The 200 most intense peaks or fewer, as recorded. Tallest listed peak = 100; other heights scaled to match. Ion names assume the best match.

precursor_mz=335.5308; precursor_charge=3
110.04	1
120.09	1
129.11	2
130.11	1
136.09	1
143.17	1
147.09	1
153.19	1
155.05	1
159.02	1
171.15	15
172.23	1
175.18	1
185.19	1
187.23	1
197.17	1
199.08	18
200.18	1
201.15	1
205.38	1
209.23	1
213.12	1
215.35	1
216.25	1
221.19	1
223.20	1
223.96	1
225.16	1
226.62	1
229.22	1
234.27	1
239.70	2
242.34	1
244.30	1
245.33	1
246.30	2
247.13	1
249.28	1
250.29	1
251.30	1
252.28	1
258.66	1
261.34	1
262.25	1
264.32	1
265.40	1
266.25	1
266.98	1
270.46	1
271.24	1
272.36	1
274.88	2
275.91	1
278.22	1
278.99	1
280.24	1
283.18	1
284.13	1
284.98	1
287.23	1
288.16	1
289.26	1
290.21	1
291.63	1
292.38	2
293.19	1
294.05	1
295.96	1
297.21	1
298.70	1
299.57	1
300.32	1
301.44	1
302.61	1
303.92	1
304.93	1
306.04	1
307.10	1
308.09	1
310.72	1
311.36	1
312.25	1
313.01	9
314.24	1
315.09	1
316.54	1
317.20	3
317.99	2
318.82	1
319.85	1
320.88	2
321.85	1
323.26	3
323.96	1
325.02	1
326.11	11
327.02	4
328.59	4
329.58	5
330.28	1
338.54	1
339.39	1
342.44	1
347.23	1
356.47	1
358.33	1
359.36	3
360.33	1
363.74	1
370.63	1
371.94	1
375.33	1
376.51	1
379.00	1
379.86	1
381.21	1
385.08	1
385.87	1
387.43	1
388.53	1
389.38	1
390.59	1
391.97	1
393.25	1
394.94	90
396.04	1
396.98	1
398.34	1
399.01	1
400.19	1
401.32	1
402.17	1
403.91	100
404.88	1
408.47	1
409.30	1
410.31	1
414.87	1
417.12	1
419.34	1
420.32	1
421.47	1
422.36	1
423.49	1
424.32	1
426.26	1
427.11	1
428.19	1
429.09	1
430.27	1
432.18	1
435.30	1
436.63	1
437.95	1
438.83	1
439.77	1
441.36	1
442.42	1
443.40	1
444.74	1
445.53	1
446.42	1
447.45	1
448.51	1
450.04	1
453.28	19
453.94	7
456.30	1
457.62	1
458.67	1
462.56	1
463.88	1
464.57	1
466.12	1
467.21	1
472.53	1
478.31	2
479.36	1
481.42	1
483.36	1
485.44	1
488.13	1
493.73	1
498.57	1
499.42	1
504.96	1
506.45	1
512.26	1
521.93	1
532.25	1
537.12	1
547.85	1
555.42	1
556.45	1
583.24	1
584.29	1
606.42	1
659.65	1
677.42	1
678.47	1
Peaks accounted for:
y7²⁺: 403.91
y7-H2O²⁺: 394.94
y8²⁺: 453.28
b2: 199.08
a2: 171.15
b6²⁺: 313.01
parent-H2O³⁺: 329.58
y4: 478.31
y4 isotope: 479.36
Putative peptide: VVEAKPFSK, near certain, 99%
PTMs: none
Molecular formula: C47H77N11O13
Theoretical neutral mass: 1003.5702 Da
Precursor mass error: +0.3 ppm
Explained intensity: 65%
Backbone bonds with an ion: 4 of 8
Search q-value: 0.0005
Precursor neutral mass: 1003.571 Da

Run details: The protease here was trypsin. Fragment tolerance: 0.5 m/z.